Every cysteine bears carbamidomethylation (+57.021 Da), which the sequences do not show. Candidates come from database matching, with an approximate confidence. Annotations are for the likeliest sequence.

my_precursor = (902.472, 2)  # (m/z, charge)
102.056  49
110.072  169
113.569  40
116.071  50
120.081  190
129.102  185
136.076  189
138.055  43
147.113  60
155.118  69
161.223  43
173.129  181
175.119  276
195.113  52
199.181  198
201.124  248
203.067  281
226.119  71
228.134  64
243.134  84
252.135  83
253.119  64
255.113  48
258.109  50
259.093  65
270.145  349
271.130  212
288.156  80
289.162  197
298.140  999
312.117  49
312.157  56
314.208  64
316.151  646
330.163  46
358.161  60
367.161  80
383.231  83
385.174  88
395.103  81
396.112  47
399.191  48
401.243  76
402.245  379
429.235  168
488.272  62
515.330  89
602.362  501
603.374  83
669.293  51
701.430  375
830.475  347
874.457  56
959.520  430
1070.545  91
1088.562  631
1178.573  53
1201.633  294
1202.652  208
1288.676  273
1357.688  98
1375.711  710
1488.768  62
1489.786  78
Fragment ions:
175.119: y1
289.162: y2
402.245: y3
515.330: y4
602.362: y5
701.430: y6
830.475: y7
959.520: y8
1088.562: y9
1201.633: y10
1288.676: y11
1375.711: y12
203.067: b2
316.151: b3
429.235: b4
1070.545: y9-H2O
1357.688: y12-H2O
298.140: b3-H2O
288.156: a3
401.243: a4
173.129: internal-SL-CO
201.124: internal-SL
228.134: internal-LN
243.134: internal-LE
259.093: internal-EE
314.208: internal-SLI
358.161: internal-EEV
102.056: immonium E
Proposed peptide: N(deam)SLISSLEEEVSILNR - 99%
Modified residues: deamidation on N1
Molecular formula: C76H130N20O30
Backbone bonds with an ion: 14 of 15
From protein: Nuclear mitotic apparatus protein 1 (NUMA1, Q14980)
Protein positions: 1224-1239
Species: Homo sapiens
Measured neutral mass: 1802.929 Da

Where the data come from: Sample origin: Homo sapiens. Conditions of this sample: strain: HUVEC (primary human umbilical vein endothelial cells); material: endothelial cells; treatment: interleukin 1-beta; extract: nuclear protein fraction; method: label-free DDA, Q Exactive. Digested with trypsin. The peptide ions were fragmented by HCD.